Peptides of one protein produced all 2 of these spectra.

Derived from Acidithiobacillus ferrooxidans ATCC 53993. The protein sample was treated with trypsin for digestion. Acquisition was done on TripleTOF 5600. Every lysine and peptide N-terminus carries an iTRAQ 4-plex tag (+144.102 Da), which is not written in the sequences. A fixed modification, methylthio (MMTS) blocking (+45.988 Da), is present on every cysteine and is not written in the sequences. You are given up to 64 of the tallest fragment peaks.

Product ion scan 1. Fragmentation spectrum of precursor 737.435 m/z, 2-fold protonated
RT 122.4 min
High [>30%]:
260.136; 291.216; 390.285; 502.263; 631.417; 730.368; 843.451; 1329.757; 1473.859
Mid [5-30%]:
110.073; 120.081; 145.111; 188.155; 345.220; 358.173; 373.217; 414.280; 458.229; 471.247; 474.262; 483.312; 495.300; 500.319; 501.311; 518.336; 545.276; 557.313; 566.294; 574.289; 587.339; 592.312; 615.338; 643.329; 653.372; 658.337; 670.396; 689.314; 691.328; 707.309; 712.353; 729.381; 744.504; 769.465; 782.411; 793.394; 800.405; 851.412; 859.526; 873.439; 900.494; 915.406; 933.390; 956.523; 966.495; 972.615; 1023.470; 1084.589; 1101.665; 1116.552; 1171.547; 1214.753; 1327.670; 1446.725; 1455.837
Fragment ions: 730.368 b5; 1473.859 prec; 502.263 b3; 291.216 y1; 260.136 b1; 631.417 y4; 390.285 y2; 843.451 b6; 501.311 y3-NH3; 615.338 b4; 744.504 y5; 859.526 y6; 972.615 y7; 518.336 y3; 373.217 b2; 474.262 a3; 345.220 a2; 956.523 b7; 1101.665 y8; 1214.753 y9; 1084.589 b8; 712.353 b5-H2O
Assignment: DLELDILQVK (0.99)

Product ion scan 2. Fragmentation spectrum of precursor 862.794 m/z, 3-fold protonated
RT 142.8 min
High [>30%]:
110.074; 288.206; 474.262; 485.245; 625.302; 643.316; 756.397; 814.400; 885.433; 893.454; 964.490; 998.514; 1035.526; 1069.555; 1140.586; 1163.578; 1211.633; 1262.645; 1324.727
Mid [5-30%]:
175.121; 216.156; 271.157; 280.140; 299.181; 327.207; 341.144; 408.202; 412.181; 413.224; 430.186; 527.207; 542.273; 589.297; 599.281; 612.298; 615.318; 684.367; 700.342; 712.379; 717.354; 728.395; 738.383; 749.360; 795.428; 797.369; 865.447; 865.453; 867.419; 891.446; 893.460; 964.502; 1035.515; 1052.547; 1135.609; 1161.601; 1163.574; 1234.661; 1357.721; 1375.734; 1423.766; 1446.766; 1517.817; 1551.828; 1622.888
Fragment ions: 756.397 b7; 1163.578 b11; 288.206 y2; 814.400 y7; 1262.645 b12; 1211.633 y12; 1035.526 b10; 885.433 y8; 1140.586 y11; 643.316 b6; 485.245 b4; 1069.555 y10; 110.074 imm H; 998.514 y9; 1324.727 y13; 625.302 b6-H2O; 474.262 y4; 1052.547 y10-NH3; 893.460 b8; 1446.766 b14; 738.383 b7-H2O; 1375.734 b13; 964.502 b9; 527.207 int(PQDAD); 1423.766 y14; 797.369 y7-NH3; 341.144 int(PQD); 1234.661 a12; 1551.828 y15; 542.273 b5; 615.318 a6; 1517.817 b15; 412.181 int(APQD); 1357.721 b13-H2O; 1622.888 y16; 175.121 y1; 717.354 y6; 589.297 y5; 280.140 int(HAA); 867.419 y8-H2O
Assignment: AGPDGTIHAAQVLAAALAPQDADLR (0.99)

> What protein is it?
Dihydrolipoamide acetyltransferase component of pyruvate dehydrogenase complex (DN052_00385, A0A2W1KQM0).

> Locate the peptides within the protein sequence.
DLELDILQVK (172-181), AGPDGTIHAAQVLAAALAPQDADLR (182-206).

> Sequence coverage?
35 of the 422 residues, or 8%.